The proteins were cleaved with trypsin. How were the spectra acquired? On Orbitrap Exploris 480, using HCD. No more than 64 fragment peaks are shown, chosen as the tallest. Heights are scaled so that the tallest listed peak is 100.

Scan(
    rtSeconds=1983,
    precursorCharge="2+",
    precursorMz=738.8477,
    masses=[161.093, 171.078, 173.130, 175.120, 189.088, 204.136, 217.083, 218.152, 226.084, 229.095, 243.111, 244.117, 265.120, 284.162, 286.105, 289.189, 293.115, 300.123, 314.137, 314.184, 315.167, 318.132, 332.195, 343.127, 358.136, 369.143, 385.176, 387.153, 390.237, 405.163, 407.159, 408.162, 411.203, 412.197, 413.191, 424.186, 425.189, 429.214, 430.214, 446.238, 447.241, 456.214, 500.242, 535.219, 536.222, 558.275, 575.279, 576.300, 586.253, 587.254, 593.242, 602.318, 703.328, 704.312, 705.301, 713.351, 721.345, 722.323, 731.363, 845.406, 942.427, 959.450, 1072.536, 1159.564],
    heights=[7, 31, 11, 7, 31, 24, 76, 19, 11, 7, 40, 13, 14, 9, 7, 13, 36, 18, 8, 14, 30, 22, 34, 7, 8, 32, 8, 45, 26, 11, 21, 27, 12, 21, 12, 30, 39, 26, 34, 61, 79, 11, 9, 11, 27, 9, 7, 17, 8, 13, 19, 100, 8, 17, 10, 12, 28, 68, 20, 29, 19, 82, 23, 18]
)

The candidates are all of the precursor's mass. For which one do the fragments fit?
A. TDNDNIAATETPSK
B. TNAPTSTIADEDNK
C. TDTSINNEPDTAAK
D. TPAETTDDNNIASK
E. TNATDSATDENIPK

C
Matching the b and y ions to the spectrum gives 1 for A, 0 for B, 12 for C, 1 for D and 0 for E.

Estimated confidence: 99%
Identified fragments:
189.088,a2
217.083,b2
218.152,y2
289.189,y3
300.123,b3-H2O
314.137,internal PDT
315.167,internal SIN
318.132,b3
358.136,internal NNE
385.176,internal PDTA
387.153,b4-H2O
390.237,y4
405.163,b4
429.214,internal SINN
456.214,internal PDTAA
500.242,b5-H2O
602.318,y6
713.351,y7-H2O
731.363,y7
845.406,y8
942.427,y9-NH3
959.450,y9
1072.536,y10
1159.564,y11